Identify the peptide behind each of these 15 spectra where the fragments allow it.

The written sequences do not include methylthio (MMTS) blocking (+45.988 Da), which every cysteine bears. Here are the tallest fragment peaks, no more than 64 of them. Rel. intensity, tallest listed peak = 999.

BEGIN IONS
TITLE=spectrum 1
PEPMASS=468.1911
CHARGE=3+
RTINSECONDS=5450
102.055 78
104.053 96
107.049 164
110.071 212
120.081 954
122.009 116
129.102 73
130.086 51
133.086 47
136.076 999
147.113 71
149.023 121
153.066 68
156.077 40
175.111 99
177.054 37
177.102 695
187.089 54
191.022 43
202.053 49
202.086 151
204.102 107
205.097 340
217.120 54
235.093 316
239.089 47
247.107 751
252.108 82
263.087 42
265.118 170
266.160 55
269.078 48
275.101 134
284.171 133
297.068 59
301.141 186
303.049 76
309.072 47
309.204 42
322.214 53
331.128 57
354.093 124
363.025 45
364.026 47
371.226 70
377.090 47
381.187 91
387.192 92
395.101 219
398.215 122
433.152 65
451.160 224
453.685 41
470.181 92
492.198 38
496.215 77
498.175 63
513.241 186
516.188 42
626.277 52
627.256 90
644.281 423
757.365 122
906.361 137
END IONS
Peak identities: {"immonium Y": 136.076, "immonium F": 120.081, "int. GF-CO": 177.102, "y5": 644.281, "int. GF": 205.097, "int. CI-CO": 235.093, "immonium H": 110.071, "y4": 513.241, "a2": 265.118, "y7": 906.361, "b2-H2O": 275.101, "y2": 284.171, "int. GFC": 354.093, "y6": 757.365, "y3": 398.215, "immonium M": 104.053, "y3-NH3": 381.187, "y5-NH3": 627.256, "int. NH": 252.108, "a1": 102.055, "y4-NH3": 496.215, "y1-H2O": 129.102, "y1": 147.113, "int. MDNH": 498.175, "y2-H2O": 266.160, "y1-NH3": 130.086, "int. CI": 263.087, "y7^2": 453.685}
Best match: EYGFCIMDNHK, 99%
Molecular formula: C60H87N15O18S3 | Precursor mass error: -0.1 ppm | Explained intensity: 63% | Protein: DNA topoisomerase 1 (TOP1, P11387) | Location: 337-347

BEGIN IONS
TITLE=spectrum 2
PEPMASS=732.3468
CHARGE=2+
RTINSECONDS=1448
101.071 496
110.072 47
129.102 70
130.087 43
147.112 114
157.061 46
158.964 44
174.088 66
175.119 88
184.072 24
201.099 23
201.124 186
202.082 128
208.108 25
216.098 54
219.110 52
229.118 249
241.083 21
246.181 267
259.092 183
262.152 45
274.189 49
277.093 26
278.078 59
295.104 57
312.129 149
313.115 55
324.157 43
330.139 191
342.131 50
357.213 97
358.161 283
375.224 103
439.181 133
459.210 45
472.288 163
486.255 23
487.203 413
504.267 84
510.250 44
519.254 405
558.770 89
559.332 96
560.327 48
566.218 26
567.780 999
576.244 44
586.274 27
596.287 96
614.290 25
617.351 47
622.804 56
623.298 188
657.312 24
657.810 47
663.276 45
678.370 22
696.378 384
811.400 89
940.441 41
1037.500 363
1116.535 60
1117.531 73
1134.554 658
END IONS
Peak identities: {"y10^2": 567.780, "y10": 1134.554, "immonium Q": 101.071, "y9^2": 519.254, "y6": 696.378, "y9": 1037.500, "b3": 330.139, "y11-NH3^2": 623.298, "int. IS": 201.124, "y4": 472.288, "b3-H2O": 312.129, "int. PPED": 439.181, "b2": 202.082, "y7": 811.400, "y10-H2O^2": 558.770, "y1": 175.119, "y10-NH3": 1117.531, "a2": 174.088, "y10-H2O": 1116.535, "y11-H2O^2": 622.804, "b3-NH3": 313.115, "int. SQ": 216.098, "int. PED": 342.131, "immonium H": 110.072, "int. PPEDHS": 663.276, "y2": 262.152, "int. PPEDH": 576.244, "y9-H2O^2": 510.250, "int. PPE": 324.157, "y8": 940.441, "int. PEDHS": 566.218, "b2-H2O": 184.072, "y6-H2O": 678.370}
Best match: NSQPPEDHSPISR, 99%
Molecular formula: C60H94N20O23 | Precursor mass error: -0.7 ppm | Explained intensity: 66% | Protein: BTB/POZ domain-containing protein KCTD9 (KCTD9, Q7L273) | Location: 190-202

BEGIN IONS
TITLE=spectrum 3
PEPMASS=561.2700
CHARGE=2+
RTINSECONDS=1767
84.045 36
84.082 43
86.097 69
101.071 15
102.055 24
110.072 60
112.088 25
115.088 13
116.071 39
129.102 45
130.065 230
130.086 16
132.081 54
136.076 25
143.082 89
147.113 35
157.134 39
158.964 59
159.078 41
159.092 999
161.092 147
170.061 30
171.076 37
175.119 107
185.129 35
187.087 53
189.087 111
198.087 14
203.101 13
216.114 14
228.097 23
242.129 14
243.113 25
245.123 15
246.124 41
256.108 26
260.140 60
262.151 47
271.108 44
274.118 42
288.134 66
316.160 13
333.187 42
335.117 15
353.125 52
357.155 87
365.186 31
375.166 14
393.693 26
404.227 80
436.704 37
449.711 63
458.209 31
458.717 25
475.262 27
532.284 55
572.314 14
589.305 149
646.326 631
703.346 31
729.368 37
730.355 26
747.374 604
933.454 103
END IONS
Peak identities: {"immonium W": 159.092, "y7": 747.374, "b3-H2O": 357.155, "b2": 288.134, "a2": 260.140, "y1-H2O": 129.102, "immonium K-NH3": 84.082, "y7-H2O": 729.368, "immonium E-H2O": 84.045, "y1": 147.113, "y7-H2O^2": 365.186, "y7-NH3": 730.355, "immonium R-NH3": 112.088, "immonium E": 102.055, "y1-NH3": 130.086, "b3": 375.166}
Best match: TWSNSRGEGK, 75%

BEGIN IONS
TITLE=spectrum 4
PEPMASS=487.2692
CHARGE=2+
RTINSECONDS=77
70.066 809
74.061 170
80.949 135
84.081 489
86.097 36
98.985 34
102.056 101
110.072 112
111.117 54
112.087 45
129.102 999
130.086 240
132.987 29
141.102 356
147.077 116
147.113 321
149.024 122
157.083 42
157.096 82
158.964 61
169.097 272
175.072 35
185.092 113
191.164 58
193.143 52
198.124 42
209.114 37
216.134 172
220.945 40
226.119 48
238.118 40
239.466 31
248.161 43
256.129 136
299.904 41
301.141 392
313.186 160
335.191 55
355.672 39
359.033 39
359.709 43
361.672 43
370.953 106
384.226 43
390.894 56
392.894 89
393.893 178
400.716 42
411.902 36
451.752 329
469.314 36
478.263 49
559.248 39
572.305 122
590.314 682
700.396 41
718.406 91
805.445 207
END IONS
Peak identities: {"y1-H2O": 129.102, "immonium P": 70.066, "y6": 590.314, "immonium K-NH3": 84.081, "a2": 141.102, "y9^2": 451.752, "y1": 147.113, "b2": 169.097, "y1-NH3": 130.086, "y8": 805.445, "int. SK": 216.134, "immonium T": 74.061, "int. PSK": 313.186, "b3": 256.129, "y6-H2O": 572.305, "int. PS": 185.092, "y7": 718.406, "int. PS-CO": 157.096, "y3": 335.191, "parent-H2O^2": 478.263, "b4": 384.226, "y7^2": 359.709, "y2": 248.161, "int. SK-H2O": 198.124, "y7-H2O": 700.396, "b3-H2O": 238.118}
Best match: APSKPSASTK, 99%
Molecular formula: C41H72N12O15 | Precursor mass error: -0.2 ppm | Explained intensity: 72% | Protein: DNA ligase 3 (LIG3, P49916) | Location: 869-878

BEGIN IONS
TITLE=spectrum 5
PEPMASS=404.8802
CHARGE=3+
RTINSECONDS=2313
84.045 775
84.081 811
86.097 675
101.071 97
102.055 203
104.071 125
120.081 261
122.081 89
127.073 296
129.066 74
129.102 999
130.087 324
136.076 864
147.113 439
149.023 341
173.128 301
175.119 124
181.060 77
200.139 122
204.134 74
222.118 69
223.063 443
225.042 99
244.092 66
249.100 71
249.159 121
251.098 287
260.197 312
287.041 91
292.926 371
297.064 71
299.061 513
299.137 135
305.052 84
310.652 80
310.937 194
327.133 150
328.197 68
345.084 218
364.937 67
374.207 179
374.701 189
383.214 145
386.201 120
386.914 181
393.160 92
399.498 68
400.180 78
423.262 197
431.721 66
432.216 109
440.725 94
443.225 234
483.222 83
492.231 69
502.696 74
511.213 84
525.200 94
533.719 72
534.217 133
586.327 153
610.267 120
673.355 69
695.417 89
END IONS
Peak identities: {"y1-H2O": 129.102, "immonium Y": 136.076, "immonium K-NH3": 84.081, "immonium Q-NH3": 84.045, "immonium L/I": 86.097, "y1": 147.113, "y1-NH3": 130.087, "y2": 260.197, "b4": 443.225, "y3": 423.262, "y4": 586.327, "b2": 200.139, "immonium Q": 101.071, "b4^2": 222.118, "y5": 673.355, "b3": 328.197}
Best match: AKQDPSYYLK, 99%
Molecular formula: C56H85N13O17 | Precursor mass error: +0.1 ppm | Explained intensity: 46% | Protein: RING-type E3 ubiquitin-protein ligase PPIL2 (PPIL2, Q13356) | Location: 189-198

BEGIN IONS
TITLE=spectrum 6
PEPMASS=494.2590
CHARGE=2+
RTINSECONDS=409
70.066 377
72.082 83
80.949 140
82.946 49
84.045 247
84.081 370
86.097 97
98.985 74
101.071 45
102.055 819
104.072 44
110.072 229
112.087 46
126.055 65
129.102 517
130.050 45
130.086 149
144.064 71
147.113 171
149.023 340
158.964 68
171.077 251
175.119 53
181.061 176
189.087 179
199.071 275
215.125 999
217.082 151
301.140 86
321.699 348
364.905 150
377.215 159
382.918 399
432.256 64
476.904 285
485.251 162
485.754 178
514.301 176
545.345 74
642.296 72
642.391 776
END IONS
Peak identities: {"a1": 102.055, "y5": 642.391, "y1-H2O": 129.102, "immonium P": 70.066, "immonium K-NH3": 84.081, "y5^2": 321.699, "b2-H2O": 199.071, "immonium E-H2O": 84.045, "a2": 189.087, "parent-H2O^2 iso1": 485.754, "y1": 147.113, "parent-H2O^2": 485.251, "y6-H2O^2": 377.215, "b2": 217.082, "y1-NH3": 130.086, "immonium L/I": 86.097, "y4": 545.345, "y3": 432.256, "immonium R-NH3": 112.087}
Best match: ESEPLREK, 99%
Molecular formula: C41H70N12O16 | Precursor mass error: +0.2 ppm | Explained intensity: 57% | Protein: Transcription termination factor 2 (TTF2, Q9UNY4) | Location: 250-257

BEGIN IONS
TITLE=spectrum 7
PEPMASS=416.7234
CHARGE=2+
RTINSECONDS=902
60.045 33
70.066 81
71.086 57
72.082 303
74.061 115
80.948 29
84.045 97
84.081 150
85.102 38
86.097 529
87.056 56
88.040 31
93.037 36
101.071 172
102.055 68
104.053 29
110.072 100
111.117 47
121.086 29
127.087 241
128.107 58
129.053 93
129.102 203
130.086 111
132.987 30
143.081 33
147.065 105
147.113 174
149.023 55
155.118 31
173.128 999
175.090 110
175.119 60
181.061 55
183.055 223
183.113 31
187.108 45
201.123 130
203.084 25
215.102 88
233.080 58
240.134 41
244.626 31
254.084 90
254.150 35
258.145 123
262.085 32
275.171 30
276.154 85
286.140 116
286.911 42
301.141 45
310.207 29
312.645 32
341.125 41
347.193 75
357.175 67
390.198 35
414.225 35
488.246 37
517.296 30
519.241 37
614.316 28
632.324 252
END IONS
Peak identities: {"a2": 173.128, "immonium V": 72.082, "y6": 632.324, "y1-H2O": 129.102, "y1": 147.113, "immonium K-NH3": 84.081, "b2": 201.123, "y2-H2O": 258.145, "int. DVA": 286.140, "a1": 74.061, "y1-NH3": 130.086, "immonium E-H2O": 84.045, "y2": 276.154, "y3": 347.193, "immonium E": 102.055, "int. DVAA": 357.175, "b2-H2O": 183.113, "immonium D": 88.040, "y5": 517.296, "y6-H2O": 614.316}
Best match: TVDVAAEK, 99%
Molecular formula: C35H61N9O14 | Precursor mass error: -1.9 ppm | Explained intensity: 50% | Protein: SAP domain-containing ribonucleoprotein (SARNP, P82979) | Location: 81-88

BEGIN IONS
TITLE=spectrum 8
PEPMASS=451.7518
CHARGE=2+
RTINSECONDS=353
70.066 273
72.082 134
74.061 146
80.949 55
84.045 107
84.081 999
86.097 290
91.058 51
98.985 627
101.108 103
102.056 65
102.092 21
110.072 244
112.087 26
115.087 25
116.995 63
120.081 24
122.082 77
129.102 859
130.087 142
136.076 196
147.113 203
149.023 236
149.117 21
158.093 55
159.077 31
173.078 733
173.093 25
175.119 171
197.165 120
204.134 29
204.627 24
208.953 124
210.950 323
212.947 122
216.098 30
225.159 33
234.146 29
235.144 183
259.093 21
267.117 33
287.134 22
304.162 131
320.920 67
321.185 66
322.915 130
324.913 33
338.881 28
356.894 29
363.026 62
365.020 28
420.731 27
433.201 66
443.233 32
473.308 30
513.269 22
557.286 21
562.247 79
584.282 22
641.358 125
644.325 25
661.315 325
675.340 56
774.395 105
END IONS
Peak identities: {"immonium K-NH3": 84.081, "y5": 661.315, "immonium L/I": 86.097, "y1": 175.119, "immonium V": 72.082, "y2": 304.162, "immonium E-H2O": 84.045, "y6": 774.395, "a1": 101.108, "y4": 562.247, "y3": 433.201, "immonium E": 102.056, "y1-NH3": 158.093, "b2-NH3": 225.159, "parent-NH3^2": 443.233, "immonium R-NH3": 112.087, "y2-NH3": 287.134}
Best match: KIVEEER, 99%
Molecular formula: C38H67N11O14 | Precursor mass error: +2.4 ppm | Explained intensity: 32%

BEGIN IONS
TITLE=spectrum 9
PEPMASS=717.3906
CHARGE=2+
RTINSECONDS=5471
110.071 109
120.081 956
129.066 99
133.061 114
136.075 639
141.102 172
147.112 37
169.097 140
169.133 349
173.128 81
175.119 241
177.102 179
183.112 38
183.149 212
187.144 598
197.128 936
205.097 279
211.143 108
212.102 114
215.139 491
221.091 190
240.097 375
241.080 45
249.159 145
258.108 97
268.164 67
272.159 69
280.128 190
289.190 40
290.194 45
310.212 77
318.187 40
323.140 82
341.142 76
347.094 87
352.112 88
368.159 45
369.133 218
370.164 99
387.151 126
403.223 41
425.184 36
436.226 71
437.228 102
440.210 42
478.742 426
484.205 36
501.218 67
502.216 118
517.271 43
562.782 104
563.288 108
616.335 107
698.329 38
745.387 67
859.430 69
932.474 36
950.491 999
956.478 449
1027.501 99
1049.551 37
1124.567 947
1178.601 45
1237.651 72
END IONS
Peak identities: {"y10": 1124.567, "b2": 197.128, "y8": 956.478, "y8^2": 478.742, "a2": 169.133, "y1": 175.119, "y10^2 iso1": 563.288, "y5": 616.335, "y10^2": 562.782, "b3": 310.212, "int. PNE": 341.142, "y11": 1237.651, "y7": 859.430, "y6": 745.387, "y4": 517.271, "int. PNEV": 440.210}
Best match: VPIPAPNEVLNDR, 99%
Molecular formula: C63H104N18O20 | Precursor mass error: -0.5 ppm | Explained intensity: 34% | Protein: pre-mRNA 3' end processing protein WDR33 (WDR33, Q9C0J8) | Location: 513-525

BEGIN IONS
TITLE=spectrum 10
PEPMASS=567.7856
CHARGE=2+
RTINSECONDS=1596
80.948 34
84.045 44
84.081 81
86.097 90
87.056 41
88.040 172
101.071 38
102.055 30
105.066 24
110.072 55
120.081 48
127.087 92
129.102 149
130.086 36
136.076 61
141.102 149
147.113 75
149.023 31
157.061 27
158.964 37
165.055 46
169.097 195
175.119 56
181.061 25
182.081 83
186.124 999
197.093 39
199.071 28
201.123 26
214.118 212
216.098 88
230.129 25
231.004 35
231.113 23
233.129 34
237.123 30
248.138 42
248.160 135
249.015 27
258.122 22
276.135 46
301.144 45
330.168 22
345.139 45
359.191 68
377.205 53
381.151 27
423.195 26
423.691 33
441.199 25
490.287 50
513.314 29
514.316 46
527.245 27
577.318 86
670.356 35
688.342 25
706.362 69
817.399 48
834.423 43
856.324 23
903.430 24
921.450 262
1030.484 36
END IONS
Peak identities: {"a2": 186.124, "y8": 921.450, "b2": 214.118, "y1-H2O": 129.102, "y2": 248.160, "immonium L/I": 86.097, "int. SQ": 216.098, "y5": 577.318, "immonium K-NH3": 84.081, "y1": 147.113, "y6": 706.362, "y3-H2O": 359.191, "y3": 377.205, "y4": 490.287, "y7-NH3": 817.399, "int. SQE": 345.139, "immonium E-H2O": 84.045, "y7": 834.423, "a1": 87.056, "b2-NH3": 197.093, "immonium Q": 101.071, "y1-NH3": 130.086, "immonium E": 102.055, "int. SL": 201.123, "int. ESL": 330.168}
Best match: NVSQESLETK, 99%
Molecular formula: C46H79N13O20 | Precursor mass error: +0.2 ppm | Explained intensity: 60% | Protein: Telomere-associated protein RIF1 (RIF1, Q5UIP0) | Location: 1871-1880

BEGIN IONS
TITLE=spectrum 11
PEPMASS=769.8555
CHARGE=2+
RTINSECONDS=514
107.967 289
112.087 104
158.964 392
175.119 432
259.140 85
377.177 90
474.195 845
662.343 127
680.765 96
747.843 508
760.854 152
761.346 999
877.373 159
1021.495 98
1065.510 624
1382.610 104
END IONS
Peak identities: {"parent-NH3^2": 761.346, "b4": 474.195, "y11": 1065.510, "y1": 175.119, "b9": 877.373, "parent-H2O^2": 760.854, "y6": 662.343, "y14": 1382.610, "immonium R-NH3": 112.087, "y2-NH3": 259.140}
Best match: RDSDAGSSTPTTSTR, 90%
Molecular formula: C58H99N21O28 | Precursor mass error: -0.3 ppm | Explained intensity: 71% | Protein: SWI/SNF-related matrix-associated actin-dependent regulator of chromatin subfamily A member 4 (SMARCA4, P51532) | Location: 1415-1429

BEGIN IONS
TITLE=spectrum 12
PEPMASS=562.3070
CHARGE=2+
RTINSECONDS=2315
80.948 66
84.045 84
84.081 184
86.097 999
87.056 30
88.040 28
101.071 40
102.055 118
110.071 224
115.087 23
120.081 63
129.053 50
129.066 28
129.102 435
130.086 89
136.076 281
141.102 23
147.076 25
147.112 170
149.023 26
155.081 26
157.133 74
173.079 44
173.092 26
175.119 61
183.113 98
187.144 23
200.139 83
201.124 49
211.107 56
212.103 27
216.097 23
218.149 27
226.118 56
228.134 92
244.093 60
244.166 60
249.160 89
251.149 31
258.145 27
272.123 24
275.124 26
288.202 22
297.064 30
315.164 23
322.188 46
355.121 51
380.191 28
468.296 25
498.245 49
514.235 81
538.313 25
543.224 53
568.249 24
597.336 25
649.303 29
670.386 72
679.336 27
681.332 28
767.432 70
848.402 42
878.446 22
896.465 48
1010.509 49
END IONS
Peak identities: {"immonium L/I": 86.097, "y1-H2O": 129.102, "immonium H": 110.071, "immonium K-NH3": 84.081, "y1": 147.112, "immonium E": 102.055, "b2": 228.134, "y1-NH3": 130.086, "immonium E-H2O": 84.045, "a2": 200.139, "y7": 767.432, "b2-NH3": 211.107, "y9": 1010.509, "y2-NH3": 201.124, "int. HLA": 322.188, "immonium N": 87.056, "int. LEH": 380.191, "y2": 218.149, "y5": 597.336, "y4": 468.296}
Best match: INEGLEHLAK, 99%
Molecular formula: C49H82N14O16 | Precursor mass error: -3.4 ppm | Explained intensity: 58% | Protein: Gamma-soluble NSF attachment protein (NAPG, Q99747) | Location: 6-15

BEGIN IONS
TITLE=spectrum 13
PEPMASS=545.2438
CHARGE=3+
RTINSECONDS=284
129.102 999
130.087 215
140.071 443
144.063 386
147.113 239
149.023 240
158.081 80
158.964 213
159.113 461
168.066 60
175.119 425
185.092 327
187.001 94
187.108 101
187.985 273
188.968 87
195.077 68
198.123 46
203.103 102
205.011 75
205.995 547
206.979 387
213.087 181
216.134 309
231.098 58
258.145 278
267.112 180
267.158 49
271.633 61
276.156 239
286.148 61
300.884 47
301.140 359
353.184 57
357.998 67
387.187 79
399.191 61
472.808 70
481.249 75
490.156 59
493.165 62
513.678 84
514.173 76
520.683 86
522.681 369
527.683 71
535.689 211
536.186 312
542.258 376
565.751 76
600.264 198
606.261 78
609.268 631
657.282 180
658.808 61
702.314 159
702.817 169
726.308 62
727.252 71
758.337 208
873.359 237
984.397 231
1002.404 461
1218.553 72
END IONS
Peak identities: {"y1-H2O": 129.102, "y10^2": 609.268, "y8": 1002.404, "y4": 542.258, "y2-H2O": 258.145, "y1": 147.113, "y2": 276.156, "y7": 873.359, "y8-H2O": 984.397, "y1-NH3": 130.087, "y6": 758.337, "y10-H2O^2": 600.264, "b2-H2O": 213.087, "y5": 657.282, "y12^2 iso1": 702.817, "y12^2": 702.314, "y3^2": 203.103, "y3-H2O": 387.187, "b11-H2O^2": 606.261, "y9^2": 565.751, "b4-H2O": 399.191, "y4^2": 271.633, "y11^2": 658.808, "b2": 231.098}
Best match: ETSVSKEDTDHEEK, 99%
Molecular formula: C65H104N18O31 | Precursor mass error: -1.2 ppm | Explained intensity: 44% | Protein: PC4 and SFRS1-interacting protein (PSIP1, O75475) | Location: 114-127

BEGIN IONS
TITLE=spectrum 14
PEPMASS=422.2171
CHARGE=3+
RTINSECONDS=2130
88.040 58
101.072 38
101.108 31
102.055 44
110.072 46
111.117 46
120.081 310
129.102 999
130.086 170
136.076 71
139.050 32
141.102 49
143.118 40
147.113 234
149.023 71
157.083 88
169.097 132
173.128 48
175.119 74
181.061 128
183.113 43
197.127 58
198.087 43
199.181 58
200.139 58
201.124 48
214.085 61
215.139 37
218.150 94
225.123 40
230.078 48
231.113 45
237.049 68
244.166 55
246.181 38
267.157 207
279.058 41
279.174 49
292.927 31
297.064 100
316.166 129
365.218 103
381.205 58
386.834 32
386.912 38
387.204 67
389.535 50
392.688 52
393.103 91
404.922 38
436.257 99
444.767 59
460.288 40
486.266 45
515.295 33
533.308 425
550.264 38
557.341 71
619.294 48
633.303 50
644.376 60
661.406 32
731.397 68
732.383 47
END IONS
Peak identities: {"y1-H2O": 129.102, "y5": 533.308, "immonium F": 120.081, "y1": 147.113, "y5^2": 267.157, "y1-NH3": 130.086, "int. PAF": 316.166, "y3": 365.218, "y4": 436.257, "y2": 218.150, "int. PAFA": 387.204, "y6-NH3": 644.376, "y8^2": 444.767, "y2-H2O": 200.139, "immonium D": 88.040, "y2-NH3": 201.124, "b2-CH4SO": 198.087, "y3^2": 183.113, "y6": 661.406, "immonium K": 101.108}
Best match: NM[+15.9949]DNLKPAFAK, 98%
Molecular formula: C55H89N15O17S | Precursor mass error: +1.0 ppm | Explained intensity: 57% | Protein: Hemoglobin subunit epsilon (HBE1, P02100) | Location: 78-88

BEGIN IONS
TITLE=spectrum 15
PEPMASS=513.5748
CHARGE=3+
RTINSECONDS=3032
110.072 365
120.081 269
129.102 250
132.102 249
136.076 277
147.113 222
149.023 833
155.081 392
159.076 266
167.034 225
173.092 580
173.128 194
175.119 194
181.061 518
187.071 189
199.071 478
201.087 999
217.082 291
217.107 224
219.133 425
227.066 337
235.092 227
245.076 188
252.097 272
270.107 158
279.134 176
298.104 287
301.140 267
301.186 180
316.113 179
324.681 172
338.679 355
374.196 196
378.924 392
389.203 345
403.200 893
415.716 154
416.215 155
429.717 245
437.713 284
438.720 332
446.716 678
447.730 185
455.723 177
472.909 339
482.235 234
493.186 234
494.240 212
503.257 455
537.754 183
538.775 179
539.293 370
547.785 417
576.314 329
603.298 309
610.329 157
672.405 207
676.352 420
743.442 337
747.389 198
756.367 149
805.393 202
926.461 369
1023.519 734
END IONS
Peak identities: {"y9": 1023.519, "y9-H2O^2": 503.257, "y2": 219.133, "int. PGIRDH": 676.352, "y10^2": 547.785, "int. PGIRD": 539.293, "y8": 926.461, "immonium H": 110.072, "b2-H2O": 227.066, "y11-H2O^2": 603.298, "a2": 217.082, "b3-H2O": 298.104, "y1": 132.102, "b2": 245.076, "y10-H2O^2": 538.775, "b3": 316.113, "y6": 756.367}
Best match: EDAEAPGIRDHESL, 99%
Molecular formula: C63H99N19O26 | Precursor mass error: +1.1 ppm | Explained intensity: 28% | Protein: Hepatoma-derived growth factor (HDGF, P51858) | Location: 227-240

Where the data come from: The material is from Homo sapiens. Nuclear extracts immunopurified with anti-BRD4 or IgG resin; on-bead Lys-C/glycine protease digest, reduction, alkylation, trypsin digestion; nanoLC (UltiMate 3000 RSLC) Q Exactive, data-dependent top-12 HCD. Sample conditions: material: nuclear extract of leukemia cells; extract: BRD4 immunopurification, on-bead digest. Cleaved with trypsin. The measurements used Q Exactive as the mass spectrometer and HCD for fragmentation.